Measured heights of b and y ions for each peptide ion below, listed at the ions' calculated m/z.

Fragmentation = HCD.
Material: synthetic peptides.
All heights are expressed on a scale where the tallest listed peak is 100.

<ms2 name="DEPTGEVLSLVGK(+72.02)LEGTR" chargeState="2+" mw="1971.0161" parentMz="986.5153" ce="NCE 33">
<Mz>175.119 245.077 276.167 333.188 342.130 443.177 462.231 500.199 575.315 629.241 728.310 775.431 832.452 841.394 864.481 928.426 931.521 1041.510 1044.605 1131.637 1140.578 1244.721 1343.789 1472.832 1529.853 1630.901 1727.954</Mz>
<y>11 11 2 30 4 2 14 5 18 13 10 12 88 3 4 3 60 3 32 100 1 87 40 9 21 8 3</y>
<ann>"y1" "b2" "y2" "y3" "b3" "b4" "y4" "b5" "y5" "b6" "b7" "y6" "y7" "b8" "y16(2+)" "b9" "y8" "b10" "y9" "y10" "b11" "y11" "y12" "y13" "y14" "y15" "y16"</ann>
</ms2>

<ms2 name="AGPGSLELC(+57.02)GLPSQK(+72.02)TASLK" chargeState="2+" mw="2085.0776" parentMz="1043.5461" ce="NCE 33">
<Mz>147.113 226.119 260.197 283.140 347.229 370.172 418.266 483.256 519.314 612.299 719.430 725.383 847.488 858.964 934.520 942.435 1031.573 1144.657 1201.679</Mz>
<y>7 4 4 6 8 7 10 6 17 9 11 6 3 4 5 3 100 9 32</y>
<ann>"y1" "b3" "y2" "b4" "y3" "b5" "y4" "b6" "y5" "b7" "y6" "b8" "y7" "y15(2+)" "y8" "b10" "y9" "y10" "y11"</ann>
</ms2>

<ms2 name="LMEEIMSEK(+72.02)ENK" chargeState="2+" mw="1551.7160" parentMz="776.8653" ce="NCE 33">
<Mz>147.113 245.132 261.156 374.174 390.198 469.218 503.217 590.314 616.301 719.357 806.389 937.430 1050.514 1179.556 1308.599 1439.639</Mz>
<y>10 42 18 23 11 1 34 32 5 17 73 100 44 33 48 6</y>
<ann>"y1" "b2" "y2" "b3" "y3" "y7(2+)" "b4" "y4" "b5" "y5" "y6" "y7" "y8" "y9" "y10" "y11"</ann>
</ms2>

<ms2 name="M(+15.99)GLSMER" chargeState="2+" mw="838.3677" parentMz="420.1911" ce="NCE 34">
<Mz>175.119 205.064 304.162 318.148 435.202 522.234 635.318 692.340</Mz>
<y>100 12 14 6 12 64 13 21</y>
<ann>"y1" "b2" "y2" "b3" "y3" "y4" "y5" "y6"</ann>
</ms2>

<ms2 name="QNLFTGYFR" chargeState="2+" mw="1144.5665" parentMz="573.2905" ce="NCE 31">
<Mz>175.119 243.109 322.187 356.193 485.251 509.261 542.272 604.309 643.320 790.388 903.472 1017.515</Mz>
<y>83 41 18 1 18 6 42 1 100 84 41 11</y>
<ann>"y1" "b2" "y2" "b3" "y3" "y8(2+)" "y4" "b5" "y5" "y6" "y7" "y8"</ann>
</ms2>

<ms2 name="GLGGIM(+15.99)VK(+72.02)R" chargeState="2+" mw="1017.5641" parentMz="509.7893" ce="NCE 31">
<Mz>171.113 175.119 228.134 285.156 311.173 367.715 375.235 398.240 424.737 474.303 481.279 545.275 621.339 734.423 791.444 848.466</Mz>
<y>26 100 10 10 7 5 50 1 6 12 4 1 34 8 6 43</y>
<ann>"b2" "y1" "b3" "b4" "y4(2+)" "y5(2+)" "y2" "b5" "y7(2+)" "y3" "y8(2+)" "b6" "y4" "y5" "y6" "y7"</ann>
</ms2>

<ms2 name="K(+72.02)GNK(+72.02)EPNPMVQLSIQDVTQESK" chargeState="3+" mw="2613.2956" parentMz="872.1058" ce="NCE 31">
<Mz>147.113 234.145 246.127 258.145 346.185 363.187 372.188 399.703 456.725 467.727 491.246 505.251 570.771 572.304 592.294 620.306 684.335 691.362 701.346 740.877 784.393 806.389 851.938 912.442 934.448 962.478 1009.495 1047.532 1062.536 1134.564 1140.535 1239.604 1247.648 1367.662 1375.706 1474.775 1605.815</Mz>
<y>20 18 8 4 1 10 10 1 19 2 18 54 14 14 25 19 17 10 50 7 1 19 3 100 24 2 1 17 1 42 14 12 17 4 10 9 1</y>
<ann>"y1" "y2" "y4(2+)" "b2" "y6(2+)" "y3" "b3" "b6(2+)" "b7(2+)" "y8(2+)" "y4" "b8(2+)" "b9(2+)" "b4" "y5" "b10(2+)" "b11(2+)" "y6" "b5" "b12(2+)" "b13(2+)" "y7" "y15(2+)" "b7" "y8" "b16(2+)" "b8" "y9" "b18(2+)" "y10" "b9" "b10" "y11" "b11" "y12" "y13" "y14"</ann>
</ms2>

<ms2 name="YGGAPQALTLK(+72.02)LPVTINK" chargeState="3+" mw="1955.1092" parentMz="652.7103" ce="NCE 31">
<Mz>147.113 221.092 261.156 278.114 336.208 349.151 374.240 392.750 446.203 475.287 492.808 574.262 574.356 586.819 643.361 645.299 671.409 758.383 784.493 804.490 848.488 859.431 972.515 984.609 1097.693 1172.631 1198.741 1285.715 1311.825 1382.862</Mz>
<y>16 11 24 19 16 13 14 4 4 31 2 10 7 1 4 20 100 10 36 2 2 5 12 25 8 5 7 1 1 2</y>
<ann>"y1" "b2" "y2" "b3" "y6(2+)" "b4" "y3" "y7(2+)" "b5" "y4" "y8(2+)" "b6" "y5" "b11(2+)" "b12(2+)" "b7" "y6" "b8" "y7" "y14(2+)" "b16(2+)" "b9" "b10" "y8" "y9" "b11" "y10" "b12" "y11" "y12"</ann>
</ms2>

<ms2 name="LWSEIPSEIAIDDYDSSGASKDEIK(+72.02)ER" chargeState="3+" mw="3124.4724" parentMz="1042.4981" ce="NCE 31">
<Mz>175.119 300.171 304.162 387.203 504.278 516.245 629.329 689.844 726.382 746.404 828.889 861.431 886.403 942.457 943.916 1000.458 1035.977 1092.519 1204.617 1249.083 1291.649 1305.625 1370.146 1378.681 1411.666 1413.662 1656.771 1747.806 1771.798 1886.825</Mz>
<y>22 34 3 12 6 45 13 3 1 15 3 4 10 2 1 15 22 14 6 100 5 4 4 10 7 9 1 2 1 2</y>
<ann>"y1" "b2" "y2" "b3" "y3" "b4" "b5" "y12(2+)" "b6" "y5" "y14(2+)" "y6" "y15(2+)" "b8" "y16(2+)" "y17(2+)" "y18(2+)" "y19(2+)" "y10" "y22(2+)" "y11" "y23(2+)" "y24(2+)" "y12" "b25(2+)" "y25(2+)" "y14" "b15" "y15" "y16"</ann>
</ms2>

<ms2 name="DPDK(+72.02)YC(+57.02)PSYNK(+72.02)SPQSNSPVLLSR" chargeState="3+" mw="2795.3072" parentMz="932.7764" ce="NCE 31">
<Mz>175.119 213.087 262.151 328.114 342.724 375.235 474.692 488.319 528.230 599.333 599.740 642.849 684.440 691.293 742.907 771.472 885.515 972.547 973.503 1100.606 1135.050 1197.659 1268.089 1284.691 1484.807 1598.850</Mz>
<y>100 11 33 4 1 28 2 15 19 88 1 5 24 24 2 22 19 47 2 17 5 91 2 23 5 1</y>
<ann>"y1" "b2" "y2" "b3" "y6(2+)" "y3" "b7(2+)" "y4" "b4" "y11(2+)" "b9(2+)" "y12(2+)" "y6" "b5" "y13(2+)" "y7" "y8" "y9" "y17(2+)" "y10" "y19(2+)" "y11" "b21(2+)" "y12" "y13" "y14"</ann>
</ms2>